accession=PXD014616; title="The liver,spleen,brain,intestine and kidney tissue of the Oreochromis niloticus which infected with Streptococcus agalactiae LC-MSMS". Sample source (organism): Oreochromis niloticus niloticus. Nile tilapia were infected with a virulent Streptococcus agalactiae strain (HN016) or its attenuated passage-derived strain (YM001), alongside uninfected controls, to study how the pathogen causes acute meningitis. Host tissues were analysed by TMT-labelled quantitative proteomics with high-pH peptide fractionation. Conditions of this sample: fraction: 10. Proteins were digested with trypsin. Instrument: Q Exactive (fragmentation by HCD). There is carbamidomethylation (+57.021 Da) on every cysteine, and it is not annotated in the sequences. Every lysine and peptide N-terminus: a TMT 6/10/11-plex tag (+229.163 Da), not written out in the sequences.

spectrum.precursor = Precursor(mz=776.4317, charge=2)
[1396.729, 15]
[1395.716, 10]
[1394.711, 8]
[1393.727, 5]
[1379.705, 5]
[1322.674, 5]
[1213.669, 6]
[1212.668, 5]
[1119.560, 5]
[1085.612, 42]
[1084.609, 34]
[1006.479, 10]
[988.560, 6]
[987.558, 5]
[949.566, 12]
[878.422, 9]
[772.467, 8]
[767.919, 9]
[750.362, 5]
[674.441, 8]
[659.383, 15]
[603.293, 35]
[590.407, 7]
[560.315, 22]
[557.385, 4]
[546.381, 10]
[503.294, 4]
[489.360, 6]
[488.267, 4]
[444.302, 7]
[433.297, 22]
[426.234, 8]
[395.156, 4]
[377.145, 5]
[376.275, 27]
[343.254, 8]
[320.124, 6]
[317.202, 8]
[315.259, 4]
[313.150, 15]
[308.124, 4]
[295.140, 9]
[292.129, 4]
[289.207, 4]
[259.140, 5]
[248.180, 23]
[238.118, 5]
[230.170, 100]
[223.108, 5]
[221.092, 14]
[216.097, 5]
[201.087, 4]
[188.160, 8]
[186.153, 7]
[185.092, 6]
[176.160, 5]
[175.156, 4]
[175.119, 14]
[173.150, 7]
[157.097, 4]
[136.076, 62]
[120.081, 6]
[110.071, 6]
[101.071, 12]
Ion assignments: immonium Q = 101.07 | immonium F = 120.08 | intact tag = 230.17 | a1 = 289.21 | b1 = 317.20 | y1 = 376.28 | int(NDF) = 377.15 | y2 = 433.30 | b3 = 488.27 | y3 = 546.38 | b4 = 603.29 | y4 = 674.44 | b5 = 750.36 | parent-NH3++ = 767.92 | b6 = 878.42 | y6 = 949.57 | b7 = 1006.48 | b8 = 1119.56
Sequence: SGNDFQQLGK [almost certain]
Mass error: +1.9 ppm
Bonds covered: 8 of 9
Protein: Complement C3 (LOC100700974, A0A669DMD7)
Residues: 75-84
Measured neutral mass: 1550.849 Da